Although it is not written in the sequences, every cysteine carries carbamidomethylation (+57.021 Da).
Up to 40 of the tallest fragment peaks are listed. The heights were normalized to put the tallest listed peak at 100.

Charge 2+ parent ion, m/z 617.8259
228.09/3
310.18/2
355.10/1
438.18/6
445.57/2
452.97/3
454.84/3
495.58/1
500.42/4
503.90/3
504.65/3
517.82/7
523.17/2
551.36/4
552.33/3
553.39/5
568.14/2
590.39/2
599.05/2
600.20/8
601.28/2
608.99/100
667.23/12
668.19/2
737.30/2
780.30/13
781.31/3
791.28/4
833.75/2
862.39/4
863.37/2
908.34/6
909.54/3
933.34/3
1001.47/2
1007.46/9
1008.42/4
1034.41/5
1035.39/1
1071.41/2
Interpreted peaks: y5 667.23, y6 +I 780.30, y7 +Q 908.34, y7^2 454.84, y8 +V 1007.46, b2 +QV 228.09, b3-17 310.18, b5-17 551.36, b9-17 1071.41, prec-18^2 608.99, y5 iso1 668.19, y6 iso1 781.31, y7 iso1 909.54, y8 iso1 1008.42
ID: QVVQINDYQK
Probability: 80%
Not ruled out: QVVQLNDYQK [20%]

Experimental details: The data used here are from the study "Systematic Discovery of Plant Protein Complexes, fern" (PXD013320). The sample derives from Ceratopteris richardii. The sample: run type: fraction series; material: frond extract; extract: native extract, size exclusion chromatography. Proteolysis was carried out with trypsin. Acquisition was done on Orbitrap Fusion. Fragments were measured at unit resolution, so match them within 0.5 m/z.